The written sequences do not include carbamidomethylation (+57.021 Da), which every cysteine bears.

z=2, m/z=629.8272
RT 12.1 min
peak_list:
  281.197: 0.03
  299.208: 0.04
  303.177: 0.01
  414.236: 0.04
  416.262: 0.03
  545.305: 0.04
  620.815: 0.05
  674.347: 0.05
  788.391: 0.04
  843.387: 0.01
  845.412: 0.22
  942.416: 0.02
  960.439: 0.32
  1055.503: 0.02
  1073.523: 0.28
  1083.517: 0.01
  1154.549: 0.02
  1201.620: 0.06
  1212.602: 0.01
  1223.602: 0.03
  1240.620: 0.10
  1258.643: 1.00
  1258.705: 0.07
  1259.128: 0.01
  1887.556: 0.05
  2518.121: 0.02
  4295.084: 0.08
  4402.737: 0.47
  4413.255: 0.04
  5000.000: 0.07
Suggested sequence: GKLDGNEELQR
Confidence: almost certain, 99%
PTMs: none
Chemical formula: C51H87N17O20
Mass error: +6.8 ppm
Backbone bonds with an ion: 9 of 10
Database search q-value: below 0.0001
Measured neutral mass: 1257.640 Da
Order not shown by the fragments: Q10-R11
Fragment matches:
mz,ion
303.177,y2
416.262,y3
545.305,y4
674.347,y5
788.391,y6
845.412,y7
960.439,y8
1073.523,y9
1201.620,y10
299.208,b3
414.236,b4
843.387,b8
281.197,b3-H2O
620.815,prec-H2O++
1258.643,prec

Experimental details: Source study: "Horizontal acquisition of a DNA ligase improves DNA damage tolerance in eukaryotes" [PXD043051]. Sample origin: Adineta vaga. Conditions of this sample: material: whole animal soluble protein extract. The sample was digested using trypsin. MS instrument: timsTOF Pro.